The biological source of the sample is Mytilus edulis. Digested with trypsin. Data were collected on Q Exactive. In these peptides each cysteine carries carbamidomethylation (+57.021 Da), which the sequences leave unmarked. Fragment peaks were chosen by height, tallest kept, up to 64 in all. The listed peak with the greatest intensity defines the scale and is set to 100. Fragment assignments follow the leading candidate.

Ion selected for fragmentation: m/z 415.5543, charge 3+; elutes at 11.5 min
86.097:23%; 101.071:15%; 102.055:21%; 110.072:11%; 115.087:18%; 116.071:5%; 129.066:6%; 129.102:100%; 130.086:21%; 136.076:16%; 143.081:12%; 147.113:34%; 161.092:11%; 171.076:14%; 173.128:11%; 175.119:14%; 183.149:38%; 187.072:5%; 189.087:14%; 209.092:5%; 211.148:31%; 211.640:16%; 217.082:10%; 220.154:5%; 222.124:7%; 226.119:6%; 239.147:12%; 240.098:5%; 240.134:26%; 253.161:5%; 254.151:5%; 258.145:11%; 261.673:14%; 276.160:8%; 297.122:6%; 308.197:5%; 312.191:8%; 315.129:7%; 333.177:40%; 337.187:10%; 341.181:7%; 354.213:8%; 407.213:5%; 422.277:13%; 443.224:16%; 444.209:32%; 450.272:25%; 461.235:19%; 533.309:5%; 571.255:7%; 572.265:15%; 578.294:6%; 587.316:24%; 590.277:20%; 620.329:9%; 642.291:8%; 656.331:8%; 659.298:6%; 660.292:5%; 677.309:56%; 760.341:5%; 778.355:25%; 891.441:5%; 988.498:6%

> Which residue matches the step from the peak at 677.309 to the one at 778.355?
Subtraction gives 101.046, which matches the residue mass of threonine (T) (101.048).

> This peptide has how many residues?
It contains 11 residues.

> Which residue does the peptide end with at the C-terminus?
Lysine, symbol K.

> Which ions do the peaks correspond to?
147.113 y1; 333.177 y3; 461.235 y4; 590.277 y5; 677.309 y6; 778.355 y7; 891.441 y8; 988.498 y9; 354.213 b3; 129.102 y1-H2O; 130.086 y1-NH3; 258.145 y2-H2O; 443.224 y4-H2O; 444.209 y4-NH3; 572.265 y5-H2O; 659.298 y6-H2O; 760.341 y7-H2O; 239.147 b2-H2O; 240.134 b2-NH3; 337.187 b3-NH3; 450.272 b4-NH3; 101.071 a1; 161.092 int. TS-CO; 171.076 int. TS-H2O; 187.072 int. GE; 189.087 int. TS; 217.082 int. SE; 312.191 int. PIT; 315.129 int. EQG; 86.097 L/I immonium; 102.055 E immonium

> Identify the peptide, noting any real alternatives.
QKPITSEQGEK (confidence 0.99)

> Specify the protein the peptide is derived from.
CDC42 (MEDL_28410, A0A8S3S230), residues 579 to 589.